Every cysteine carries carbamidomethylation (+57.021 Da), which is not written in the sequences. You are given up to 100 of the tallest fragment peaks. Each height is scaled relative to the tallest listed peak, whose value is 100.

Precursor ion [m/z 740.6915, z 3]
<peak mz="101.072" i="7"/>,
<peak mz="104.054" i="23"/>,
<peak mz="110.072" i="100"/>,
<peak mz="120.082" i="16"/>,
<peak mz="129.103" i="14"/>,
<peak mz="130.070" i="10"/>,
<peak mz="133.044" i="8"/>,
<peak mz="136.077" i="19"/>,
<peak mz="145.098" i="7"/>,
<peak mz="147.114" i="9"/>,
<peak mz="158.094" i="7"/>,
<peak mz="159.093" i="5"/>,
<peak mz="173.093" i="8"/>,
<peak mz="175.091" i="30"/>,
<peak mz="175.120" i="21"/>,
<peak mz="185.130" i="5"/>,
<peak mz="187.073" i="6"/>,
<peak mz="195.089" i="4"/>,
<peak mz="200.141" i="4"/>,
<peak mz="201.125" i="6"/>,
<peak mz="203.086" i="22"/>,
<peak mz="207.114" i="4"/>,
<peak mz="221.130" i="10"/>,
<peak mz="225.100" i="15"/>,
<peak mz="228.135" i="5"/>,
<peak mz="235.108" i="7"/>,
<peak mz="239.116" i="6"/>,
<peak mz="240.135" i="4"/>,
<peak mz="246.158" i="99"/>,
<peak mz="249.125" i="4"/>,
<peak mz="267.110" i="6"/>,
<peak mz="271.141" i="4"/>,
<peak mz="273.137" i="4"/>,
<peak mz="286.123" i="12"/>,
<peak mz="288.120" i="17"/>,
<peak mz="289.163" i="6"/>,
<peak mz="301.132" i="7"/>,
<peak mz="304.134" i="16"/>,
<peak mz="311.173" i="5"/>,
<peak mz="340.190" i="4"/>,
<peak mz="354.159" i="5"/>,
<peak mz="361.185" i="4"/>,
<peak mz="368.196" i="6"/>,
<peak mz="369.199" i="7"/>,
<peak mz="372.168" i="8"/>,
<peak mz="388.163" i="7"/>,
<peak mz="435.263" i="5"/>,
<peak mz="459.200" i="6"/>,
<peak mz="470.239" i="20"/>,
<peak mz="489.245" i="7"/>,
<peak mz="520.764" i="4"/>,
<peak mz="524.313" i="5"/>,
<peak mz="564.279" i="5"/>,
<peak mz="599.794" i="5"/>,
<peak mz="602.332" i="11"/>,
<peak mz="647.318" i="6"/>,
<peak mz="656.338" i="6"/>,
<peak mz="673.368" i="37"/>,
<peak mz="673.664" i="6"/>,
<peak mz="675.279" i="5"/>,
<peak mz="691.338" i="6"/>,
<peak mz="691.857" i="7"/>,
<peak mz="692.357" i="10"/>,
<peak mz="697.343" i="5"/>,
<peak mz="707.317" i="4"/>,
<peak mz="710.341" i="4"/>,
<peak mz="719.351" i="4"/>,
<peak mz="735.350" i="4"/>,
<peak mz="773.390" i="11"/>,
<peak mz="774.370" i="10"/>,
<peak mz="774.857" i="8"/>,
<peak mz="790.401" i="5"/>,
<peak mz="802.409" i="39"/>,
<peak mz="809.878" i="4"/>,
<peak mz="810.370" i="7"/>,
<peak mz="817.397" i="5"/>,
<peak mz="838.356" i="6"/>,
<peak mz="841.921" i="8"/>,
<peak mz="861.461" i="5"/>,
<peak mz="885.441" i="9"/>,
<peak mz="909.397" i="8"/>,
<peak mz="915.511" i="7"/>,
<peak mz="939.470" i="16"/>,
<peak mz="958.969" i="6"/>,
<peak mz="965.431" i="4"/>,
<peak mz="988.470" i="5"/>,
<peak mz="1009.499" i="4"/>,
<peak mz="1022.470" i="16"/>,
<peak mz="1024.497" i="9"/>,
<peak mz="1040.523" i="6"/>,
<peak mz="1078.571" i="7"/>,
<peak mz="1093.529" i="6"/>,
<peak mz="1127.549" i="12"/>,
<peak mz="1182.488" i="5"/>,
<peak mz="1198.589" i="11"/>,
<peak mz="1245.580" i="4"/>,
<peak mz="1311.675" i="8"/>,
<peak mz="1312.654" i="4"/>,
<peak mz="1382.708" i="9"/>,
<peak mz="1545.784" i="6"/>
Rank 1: MATFSHYALASTHEALQDAR (firm)
Mods: none
Molecular formula: C96H146N28O31S
Error: +4.4 ppm
Protein: 3-oxoacyl-[acyl-carrier-protein] synthase (CEM1, Q5ANC6)
Protein positions: 82-101
Precursor neutral mass: 2219.053 Da
Order not fixed by the main ion series: M1-A2
Assigned peaks:
  175.120 y1
  246.158 y2
  361.185 y3
  489.245 y4
  602.332 y5
  673.368 y6
  802.409 y7
  939.470 y8
  470.239 y8++
  1040.523 y9
  520.764 y9++
  1127.549 y10
  564.279 y10++
  1198.589 y11
  599.794 y11++
  1311.675 y12
  656.338 y12++
  1382.708 y13
  691.857 y13++
  1545.784 y14
  773.390 y14++
  841.921 y15++
  885.441 y16++
  958.969 y17++
  1009.499 y18++
  203.086 b2
  304.134 b3
  838.356 b7
  909.397 b8
  1093.529 b10
  809.878 b15++
  158.094 y1-NH3
  286.123 b3-H2O
  175.091 a2
  810.370 a7
  145.098 int AT-CO
  173.093 int AT
  185.130 int AL
  187.073 int DA
  207.114 int FS-CO
  221.130 int TF-CO
  225.100 int SH
  235.108 int FS
  239.116 int TH
  249.125 int TF
  267.110 int HE
  273.137 int HY-CO
  301.132 int HY
  354.159 int FSH-H2O
  372.168 int FSH
  388.163 int SHY
  459.200 int SHYA
  101.072 Q immonium
  104.054 M immonium
  110.072 H immonium
  120.082 F immonium
  136.077 Y immonium
  692.357 y13++ 13C

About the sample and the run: Origin (species): Candida albicans. Experimental condition: material: isolated mitochondria; extract: FASP trypsin digest. Cleavage enzyme: trypsin. Instrument and fragmentation method: LTQ Orbitrap Elite, HCD.